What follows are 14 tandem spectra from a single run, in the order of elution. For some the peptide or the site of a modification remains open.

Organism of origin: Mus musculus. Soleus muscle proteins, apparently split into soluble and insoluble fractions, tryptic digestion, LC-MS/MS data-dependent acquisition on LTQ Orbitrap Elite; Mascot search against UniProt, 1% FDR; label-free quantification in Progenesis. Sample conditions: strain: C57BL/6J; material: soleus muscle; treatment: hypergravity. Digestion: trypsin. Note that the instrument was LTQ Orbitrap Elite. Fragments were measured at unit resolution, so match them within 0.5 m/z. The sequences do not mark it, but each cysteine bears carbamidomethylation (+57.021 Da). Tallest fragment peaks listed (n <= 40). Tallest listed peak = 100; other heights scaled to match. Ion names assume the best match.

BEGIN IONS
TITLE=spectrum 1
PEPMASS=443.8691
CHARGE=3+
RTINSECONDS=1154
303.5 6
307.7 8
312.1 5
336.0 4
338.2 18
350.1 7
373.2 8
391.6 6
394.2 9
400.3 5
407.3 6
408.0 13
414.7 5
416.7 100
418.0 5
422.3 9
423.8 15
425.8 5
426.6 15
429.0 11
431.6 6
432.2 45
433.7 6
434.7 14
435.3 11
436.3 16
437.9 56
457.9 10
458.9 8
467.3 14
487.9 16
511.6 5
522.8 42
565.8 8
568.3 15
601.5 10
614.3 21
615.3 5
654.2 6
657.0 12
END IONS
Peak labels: 338.2 is y_2, 373.2 is y_5(2+), 432.2 is b_7(2+), 467.3 is y_3, 487.9 is b_8-18(2+), 565.8 is y_8(2+), 601.5 is y_9(2+), 614.3 is y_4, 615.3 is y_4 iso1
Best hit: QAKQEMM(+15.99)EYR [near certain, 98%]
Modified residues: oxidation on M7
Intensity explained: 25%

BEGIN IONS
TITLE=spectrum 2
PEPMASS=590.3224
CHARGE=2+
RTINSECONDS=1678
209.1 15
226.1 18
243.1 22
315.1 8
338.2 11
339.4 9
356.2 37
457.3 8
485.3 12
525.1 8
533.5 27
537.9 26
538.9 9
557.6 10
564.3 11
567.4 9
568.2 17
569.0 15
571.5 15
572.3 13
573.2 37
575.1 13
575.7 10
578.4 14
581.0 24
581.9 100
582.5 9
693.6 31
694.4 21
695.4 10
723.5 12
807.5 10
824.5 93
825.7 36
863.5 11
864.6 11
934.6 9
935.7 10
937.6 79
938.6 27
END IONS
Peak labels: 226.1 is b_2-17, 243.1 is b_2, 338.2 is b_3-18, 356.2 is b_3, 457.3 is b_4, 533.5 is y_9(2+), 571.5 is b_5, 723.5 is y_6, 807.5 is y_7-17, 824.5 is y_7, 825.7 is y_7 iso1, 937.6 is y_8, 938.6 is y_8 iso1
Best hit: NKITNYGIEK [near certain, 99%]
Modified residues: none
Intensity explained: 46%

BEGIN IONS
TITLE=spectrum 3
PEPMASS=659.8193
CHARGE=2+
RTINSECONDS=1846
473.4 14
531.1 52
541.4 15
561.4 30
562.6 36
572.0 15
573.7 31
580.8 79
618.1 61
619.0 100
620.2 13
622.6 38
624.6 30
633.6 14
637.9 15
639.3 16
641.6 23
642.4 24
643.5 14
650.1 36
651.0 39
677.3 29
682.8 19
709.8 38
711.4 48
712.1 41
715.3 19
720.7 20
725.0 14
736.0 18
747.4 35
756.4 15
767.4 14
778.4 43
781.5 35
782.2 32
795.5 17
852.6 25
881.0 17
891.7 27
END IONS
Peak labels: 541.4 is b_6, 580.8 is y_10(2+), 642.4 is b_7, 651.0 is parent-18(2+), 677.3 is y_5, 778.4 is y_6, 891.7 is y_7
Best hit: GTPTAITPEM(+15.99)ER [very likely, 90%]
Modified residues: oxidation on M10
Intensity explained: 21%

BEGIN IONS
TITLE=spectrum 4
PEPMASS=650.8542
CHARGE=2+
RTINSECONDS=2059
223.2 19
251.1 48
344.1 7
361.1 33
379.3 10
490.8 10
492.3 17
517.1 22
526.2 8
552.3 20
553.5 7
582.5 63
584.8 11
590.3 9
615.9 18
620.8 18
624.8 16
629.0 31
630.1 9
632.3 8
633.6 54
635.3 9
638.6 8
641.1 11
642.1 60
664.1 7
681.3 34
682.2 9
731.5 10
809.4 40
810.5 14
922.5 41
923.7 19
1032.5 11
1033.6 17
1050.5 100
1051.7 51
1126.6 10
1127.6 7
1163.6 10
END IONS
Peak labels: 223.2 is a_2, 251.1 is b_2, 361.1 is b_3-18, 379.3 is b_3, 492.3 is b_4, 526.2 is y_8(2+), 552.3 is y_4, 553.5 is y_4 iso1, 582.5 is y_9(2+), 642.1 is parent-18(2+), 681.3 is y_5, 682.2 is y_5 iso1, 731.5 is b_6-18, 809.4 is y_6, 810.5 is y_6 iso1, 922.5 is y_7, 923.7 is y_7 iso1, 1032.5 is y_8-18, 1033.6 is y_8-17, 1050.5 is y_8, 1051.7 is y_8 iso1, 1126.6 is b_9, 1127.6 is b_9 iso1, 1163.6 is y_9
Best hit: HLQLKETFER [near certain, 99%]
Modified residues: none
Intensity explained: 73%

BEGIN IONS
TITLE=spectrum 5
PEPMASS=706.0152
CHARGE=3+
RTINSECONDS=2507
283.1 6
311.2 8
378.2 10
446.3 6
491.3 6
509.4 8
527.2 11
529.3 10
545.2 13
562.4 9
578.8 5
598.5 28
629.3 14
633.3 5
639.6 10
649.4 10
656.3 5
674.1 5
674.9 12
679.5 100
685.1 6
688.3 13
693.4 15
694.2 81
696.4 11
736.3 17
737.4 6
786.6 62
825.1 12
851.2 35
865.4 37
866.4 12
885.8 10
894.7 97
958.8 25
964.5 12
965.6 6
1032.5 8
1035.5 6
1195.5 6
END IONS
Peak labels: 311.2 is b_4-18, 491.3 is y_4, 527.2 is b_6-18, 529.3 is y_9(2+), 545.2 is b_6, 629.3 is y_11(2+), 639.6 is y_17(3+), 693.4 is y_12(2+), 786.6 is y_13(2+), 851.2 is y_14(2+), 894.7 is y_15(2+), 958.8 is y_17(2+)
Best hit: EAGASEWQTVNNKPIQDTK [near certain, 99%]
Modified residues: none
Intensity explained: 40%

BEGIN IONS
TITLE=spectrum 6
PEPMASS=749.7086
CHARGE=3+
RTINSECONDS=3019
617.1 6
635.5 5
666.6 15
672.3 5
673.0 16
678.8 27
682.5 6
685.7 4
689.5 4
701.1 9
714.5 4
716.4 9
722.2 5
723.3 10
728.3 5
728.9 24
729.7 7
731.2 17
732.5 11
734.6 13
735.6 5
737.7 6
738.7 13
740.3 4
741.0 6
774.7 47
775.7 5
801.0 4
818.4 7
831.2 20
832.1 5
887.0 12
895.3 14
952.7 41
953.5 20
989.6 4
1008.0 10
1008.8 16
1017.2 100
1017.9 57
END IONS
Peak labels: 689.5 is b_6, 716.4 is y_6, 831.2 is b_14(2+), 895.3 is b_15(2+)
Best hit: IIDSMEWLDDSIIEEITPK [toss-up, 60%]

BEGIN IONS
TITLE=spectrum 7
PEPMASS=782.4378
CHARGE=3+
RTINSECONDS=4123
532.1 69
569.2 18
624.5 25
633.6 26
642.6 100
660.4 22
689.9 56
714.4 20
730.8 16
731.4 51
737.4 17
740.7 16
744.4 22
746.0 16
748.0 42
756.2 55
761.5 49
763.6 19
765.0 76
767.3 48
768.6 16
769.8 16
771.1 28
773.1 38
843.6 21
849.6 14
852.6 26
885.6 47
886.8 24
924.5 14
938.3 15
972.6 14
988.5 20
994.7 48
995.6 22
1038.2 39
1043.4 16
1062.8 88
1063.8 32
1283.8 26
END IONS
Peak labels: 532.1 is y_10(2+), 633.6 is b_12-18(2+), 642.6 is b_12(2+), 660.4 is b_6, 731.4 is y_14(2+), 763.6 is y_7-18, 843.6 is y_16(2+), 852.6 is y_8, 885.6 is b_8, 886.8 is b_8 iso1, 988.5 is b_19(2+), 1062.8 is y_10, 1063.8 is y_10 iso1, 1283.8 is b_12
Best hit: RFSTPAPQPTAEPLAPTVLVPR [toss-up, 60%]

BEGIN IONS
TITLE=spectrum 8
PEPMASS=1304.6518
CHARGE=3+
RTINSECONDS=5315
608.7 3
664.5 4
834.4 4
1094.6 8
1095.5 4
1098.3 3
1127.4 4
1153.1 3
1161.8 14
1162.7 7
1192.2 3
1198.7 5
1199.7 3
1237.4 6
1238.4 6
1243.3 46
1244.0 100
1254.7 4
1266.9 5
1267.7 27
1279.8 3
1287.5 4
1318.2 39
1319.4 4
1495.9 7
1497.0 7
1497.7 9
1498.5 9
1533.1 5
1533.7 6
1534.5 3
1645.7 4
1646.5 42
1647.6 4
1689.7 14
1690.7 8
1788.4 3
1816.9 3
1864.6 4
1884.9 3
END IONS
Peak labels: 608.7 is y_5, 834.4 is y_7, 1161.8 is y_21(2+), 1192.2 is y_33(3+), 1198.7 is y_10, 1199.7 is y_10 iso1, 1243.3 is y_35(3+), 1279.8 is y_11-18, 1318.2 is y_24(2+), 1495.9 is y_13, 1497.7 is y_27(2+), 1533.1 is y_28(2+), 1689.7 is y_31(2+), 1864.6 is y_35(2+)
Best hit: (+42.01)-AAPGPVSPEAPFDPSKPPVIEGFSPTVYSNPEGFKEK [very likely, 90%]
Modified residues: acetylation on the N-terminus
Intensity explained: 36%

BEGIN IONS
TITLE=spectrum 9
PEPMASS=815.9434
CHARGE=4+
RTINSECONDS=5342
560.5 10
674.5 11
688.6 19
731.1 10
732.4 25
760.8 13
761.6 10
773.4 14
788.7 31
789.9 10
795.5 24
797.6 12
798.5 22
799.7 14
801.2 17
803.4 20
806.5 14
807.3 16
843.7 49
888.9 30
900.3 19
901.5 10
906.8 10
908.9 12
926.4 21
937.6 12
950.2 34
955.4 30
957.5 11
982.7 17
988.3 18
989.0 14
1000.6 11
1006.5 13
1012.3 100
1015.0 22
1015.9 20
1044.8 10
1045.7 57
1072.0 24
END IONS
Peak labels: 560.5 is b_12(2+), 674.5 is b_14(2+) or y_12(2+), 788.7 is b_16(2+), 843.7 is y_16(2+), 900.3 is y_17(2+), 950.2 is y_28(3+), 957.5 is y_18(2+) or b_20(2+), 1012.3 is y_30(3+), 1015.0 is y_19(2+), 1072.0 is y_20(2+)
Best hit: KVADALANAAGHLDDLPGALSALSDLHAHKLR [near certain, 99%]
Modified residues: none
Intensity explained: 37%

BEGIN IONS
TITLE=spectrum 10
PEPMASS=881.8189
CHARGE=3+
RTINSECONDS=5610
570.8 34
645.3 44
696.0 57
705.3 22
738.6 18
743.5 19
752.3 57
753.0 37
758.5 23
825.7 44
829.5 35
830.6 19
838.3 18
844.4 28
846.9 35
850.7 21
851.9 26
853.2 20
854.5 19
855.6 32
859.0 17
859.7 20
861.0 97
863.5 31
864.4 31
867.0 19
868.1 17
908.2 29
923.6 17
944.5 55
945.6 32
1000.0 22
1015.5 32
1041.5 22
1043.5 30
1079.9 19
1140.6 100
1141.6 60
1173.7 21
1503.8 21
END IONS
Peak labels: 570.8 is y_11(2+), 645.3 is y_6, 696.0 is b_12(2+), 743.5 is b_13-18(2+), 752.3 is b_13(2+), 758.5 is y_7, 829.5 is y_8, 830.6 is y_8 iso1, 844.4 is y_23(3+), 850.7 is b_15(2+), 859.0 is y_16(2+), 908.2 is b_16(2+), 944.5 is y_9, 945.6 is y_9 iso1, 1000.0 is b_18(2+), 1015.5 is y_19(2+), 1043.5 is y_10 or b_19(2+), 1079.9 is y_20(2+), 1140.6 is y_11, 1141.6 is y_11 iso1, 1503.8 is b_13
Best hit: LGWEEALKKGYDLPVDAISVQLAK [very likely, 90%]
Modified residues: none
Intensity explained: 58%

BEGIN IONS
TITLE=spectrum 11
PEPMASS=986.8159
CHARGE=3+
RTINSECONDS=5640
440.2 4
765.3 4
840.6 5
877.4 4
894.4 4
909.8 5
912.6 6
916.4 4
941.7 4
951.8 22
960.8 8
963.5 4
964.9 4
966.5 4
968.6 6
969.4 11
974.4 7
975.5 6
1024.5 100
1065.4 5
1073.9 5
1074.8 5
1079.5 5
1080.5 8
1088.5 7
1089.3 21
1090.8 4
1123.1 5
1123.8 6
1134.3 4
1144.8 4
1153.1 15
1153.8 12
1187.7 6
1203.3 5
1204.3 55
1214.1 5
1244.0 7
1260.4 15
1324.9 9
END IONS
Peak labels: 440.2 is b_3, 765.3 is b_6-18, 894.4 is b_7-18, 912.6 is b_7, 1079.5 is y_9, 1153.1 is y_19(2+), 1260.4 is y_21(2+), 1324.9 is y_22(2+)
Best hit: YFEITEEPPFVHYLNTFSSKEPQR [very likely, 90%]
Modified residues: none
Intensity explained: 15%

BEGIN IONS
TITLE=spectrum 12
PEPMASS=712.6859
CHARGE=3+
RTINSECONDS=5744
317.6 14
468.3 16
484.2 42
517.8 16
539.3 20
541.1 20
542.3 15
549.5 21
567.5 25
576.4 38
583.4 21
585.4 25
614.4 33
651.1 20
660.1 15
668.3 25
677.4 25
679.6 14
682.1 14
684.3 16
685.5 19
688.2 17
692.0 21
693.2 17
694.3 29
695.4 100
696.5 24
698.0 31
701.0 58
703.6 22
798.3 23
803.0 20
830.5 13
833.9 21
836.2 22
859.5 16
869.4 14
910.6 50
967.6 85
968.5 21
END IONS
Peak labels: 484.2 is y_8(2+), 576.4 is b_12-18(2+), 583.4 is y_4, 585.4 is b_12(2+), 677.4 is b_14(2+), 695.4 is b_7-17, 798.3 is y_15(2+), 833.9 is y_16(2+), 967.6 is y_8, 968.5 is y_8 iso1
Best hit: AVNWAGIGELSAPSSLFECK [very likely, 90%]
Modified residues: only the fixed ones
Intensity explained: 38%

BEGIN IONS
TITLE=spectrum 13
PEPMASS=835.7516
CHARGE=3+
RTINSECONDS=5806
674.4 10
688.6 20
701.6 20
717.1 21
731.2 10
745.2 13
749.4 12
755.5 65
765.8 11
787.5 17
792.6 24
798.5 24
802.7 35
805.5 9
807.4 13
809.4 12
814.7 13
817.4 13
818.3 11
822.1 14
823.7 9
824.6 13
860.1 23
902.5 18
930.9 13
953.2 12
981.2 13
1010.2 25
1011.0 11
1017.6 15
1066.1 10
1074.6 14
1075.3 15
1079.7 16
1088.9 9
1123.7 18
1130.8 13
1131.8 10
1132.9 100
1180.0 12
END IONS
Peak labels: 674.4 is y_6, 688.6 is b_11(2+), 701.6 is y_12(2+), 745.2 is b_12(2+), 755.5 is y_19(3+), 765.8 is y_13(2+), 787.5 is y_7, 802.7 is b_13(2+), 822.1 is y_14(2+), 860.1 is b_14(2+), 902.5 is y_8, 981.2 is b_16(2+), 1010.2 is y_17(2+), 1017.6 is y_9, 1074.6 is y_18(2+), 1130.8 is y_10, 1131.8 is y_10 iso1
Best hit: LEDECSELKRDIDDLELTLAK [near certain, 99%]
Modified residues: only the fixed ones
Intensity explained: 46%

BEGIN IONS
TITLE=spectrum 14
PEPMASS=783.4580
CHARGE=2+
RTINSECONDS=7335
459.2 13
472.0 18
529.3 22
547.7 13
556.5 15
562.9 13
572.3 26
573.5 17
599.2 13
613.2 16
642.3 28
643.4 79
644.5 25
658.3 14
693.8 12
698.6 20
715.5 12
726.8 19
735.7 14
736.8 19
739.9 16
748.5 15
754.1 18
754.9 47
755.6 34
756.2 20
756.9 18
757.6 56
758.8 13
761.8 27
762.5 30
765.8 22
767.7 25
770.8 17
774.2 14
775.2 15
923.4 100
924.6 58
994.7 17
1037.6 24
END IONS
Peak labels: 459.2 is b_4, 529.3 is y_5, 572.3 is b_5, 642.3 is y_6, 643.4 is b_6, 644.5 is b_6 iso1, 923.4 is y_9, 994.7 is y_10, 1037.6 is b_10
Best hit: (+42.01)-MLTALAPLALPGLSR [very likely, 90%]
Modified residues: acetylation on the N-terminus
Intensity explained: 34%